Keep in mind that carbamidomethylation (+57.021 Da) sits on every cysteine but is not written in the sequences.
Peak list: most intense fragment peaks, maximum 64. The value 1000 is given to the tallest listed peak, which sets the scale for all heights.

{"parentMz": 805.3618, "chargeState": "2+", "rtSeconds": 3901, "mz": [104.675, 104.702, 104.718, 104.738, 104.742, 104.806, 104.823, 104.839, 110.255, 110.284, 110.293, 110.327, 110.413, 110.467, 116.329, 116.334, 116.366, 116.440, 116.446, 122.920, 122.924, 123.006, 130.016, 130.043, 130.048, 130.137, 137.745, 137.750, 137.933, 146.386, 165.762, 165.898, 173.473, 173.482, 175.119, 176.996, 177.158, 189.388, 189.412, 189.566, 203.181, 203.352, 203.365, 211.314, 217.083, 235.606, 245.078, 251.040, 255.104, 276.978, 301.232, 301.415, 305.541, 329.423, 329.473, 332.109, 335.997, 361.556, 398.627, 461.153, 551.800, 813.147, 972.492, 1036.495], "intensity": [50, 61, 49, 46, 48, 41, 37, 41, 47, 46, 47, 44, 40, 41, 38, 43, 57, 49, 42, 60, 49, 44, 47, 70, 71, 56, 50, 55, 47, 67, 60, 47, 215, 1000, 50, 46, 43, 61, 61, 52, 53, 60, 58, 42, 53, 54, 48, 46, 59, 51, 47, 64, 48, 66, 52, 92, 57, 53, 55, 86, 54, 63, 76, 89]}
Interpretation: SEDEIATM[Oxidation]WQLDR [90%]
Mods: oxidation on M8
Elemental formula: C67H104N18O26S
Monoisotopic mass: 1608.7090 Da
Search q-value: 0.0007
Protein's organism: Nitratidesulfovibrio vulgaris
Neutral mass: 1608.709 Da
Residues the ladder does not order: S1-E2, A6-D12
Labelled peaks:
* 175.119 = y1
* 1036.495 = y8
* 217.083 = b2
* 332.109 = b3
* 461.153 = b4
* 972.492 = y8-CH4SO

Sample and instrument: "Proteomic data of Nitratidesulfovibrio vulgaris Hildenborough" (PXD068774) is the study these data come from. In terms of species, the sample is from Nitratidesulfovibrio vulgaris str. Hildenborough. Recorded for this sample: strain: Hildenborough DSM 644; material: whole cell pellet; treatment: no sulfamethoxazole; dose: 0 µM; medium: hydrogen, acetate, sulfate; time: day 31, late stationary phase; extract: tryptic digest of crude extract. Digestion was done with trypsin. Fragmentation by HCD; spectra measured on Orbitrap Fusion.